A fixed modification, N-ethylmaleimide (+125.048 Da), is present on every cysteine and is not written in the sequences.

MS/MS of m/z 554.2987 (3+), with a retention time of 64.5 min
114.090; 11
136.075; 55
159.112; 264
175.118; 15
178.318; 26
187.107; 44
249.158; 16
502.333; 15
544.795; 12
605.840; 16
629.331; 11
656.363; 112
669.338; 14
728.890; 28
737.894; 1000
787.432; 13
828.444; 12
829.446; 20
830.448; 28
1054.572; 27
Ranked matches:
* SVYTRPNLCILTR - confident
Modifications: only the fixed ones | Precursor error: -1.4 ppm | Backbone bonds with an ion: 7 of 12 | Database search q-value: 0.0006 | Measured neutral mass: 1659.874 Da | Termini: one end was not made by the enzyme
Annotated peaks: 175.118: y1+ | 502.333: y4+ | 1054.572: y8+ | 605.840: y9++ | 656.363: y10++ | 737.894: y11++ | 787.432: y12++ | 187.107: b2+ | 728.890: y11-H2O++ | 159.112: a2+ | 136.075: Imm-Y

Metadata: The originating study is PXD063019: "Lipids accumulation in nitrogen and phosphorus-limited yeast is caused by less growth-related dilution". The study covers Yarrowia lipolytica and Rhodotorula toruloides. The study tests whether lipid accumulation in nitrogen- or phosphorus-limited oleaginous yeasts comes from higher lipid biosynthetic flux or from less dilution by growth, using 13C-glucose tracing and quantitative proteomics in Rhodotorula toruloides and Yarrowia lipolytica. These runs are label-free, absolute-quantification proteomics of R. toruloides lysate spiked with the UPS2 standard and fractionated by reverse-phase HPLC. Sample details: strain: IFO0880; material: cells; method: label-free data-dependent acquisition, Orbitrap Fusion Lumos. Digestion was done with trypsin. Method used for fragmentation: HCD.